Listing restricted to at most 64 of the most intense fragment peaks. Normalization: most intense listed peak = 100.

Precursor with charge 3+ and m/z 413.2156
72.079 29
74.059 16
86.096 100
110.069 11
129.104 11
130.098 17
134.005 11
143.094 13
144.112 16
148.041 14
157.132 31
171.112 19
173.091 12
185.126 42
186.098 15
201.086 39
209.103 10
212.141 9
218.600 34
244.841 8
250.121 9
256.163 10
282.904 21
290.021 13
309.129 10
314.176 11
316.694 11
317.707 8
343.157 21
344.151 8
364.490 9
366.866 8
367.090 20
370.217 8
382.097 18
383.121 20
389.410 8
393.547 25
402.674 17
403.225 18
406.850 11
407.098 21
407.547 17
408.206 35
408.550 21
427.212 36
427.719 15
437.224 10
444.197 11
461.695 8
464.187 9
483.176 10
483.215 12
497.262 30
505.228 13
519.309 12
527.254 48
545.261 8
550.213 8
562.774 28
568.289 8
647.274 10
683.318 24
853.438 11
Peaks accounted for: 497.262: y4 | 568.289: y5 +A | 683.318: y6 +D | 853.438: y8 +AV | 427.212: y8^2+ | 527.254: y10^2+ +AE | 562.774: y11^2+ +A | 185.126: b2 +LA | 256.163: b3 +A | 483.215: y9-17^2+ | 157.132: a2 | 343.157: int. AAEA | 72.079: Imm-V | 86.096: Imm-L/I | 110.069: Imm-H
Putative IDs:
  LAAEAVDANAHR, very high
Chemical formula: C51H84N18O18
Mass error: +3.1 ppm
Explained intensity: 39%
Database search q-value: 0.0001
Neutral mass: 1236.625 Da
Order not shown by the fragments: A5-V6, N9-R12

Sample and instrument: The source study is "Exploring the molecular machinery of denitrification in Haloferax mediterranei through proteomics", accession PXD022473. Material from Haloferax mediterranei ATCC 33500 was analysed. Experimental condition: strain: R-4 (ATCC 33500); material: membrane fraction (detergent micelles); genotype: wild type; treatment: anaerobic with 50 mM nitrate (denitrifying); time: 6 days anaerobic incubation; medium: 20% salt water with 0.5% yeast extract; extract: Triton X-100 solubilised membrane proteins; method: reversed-phase peptide LC, positive ESI QTOF, Auto MS/MS. Protease for the digest: trypsin. MS2 fragmentation method: CID.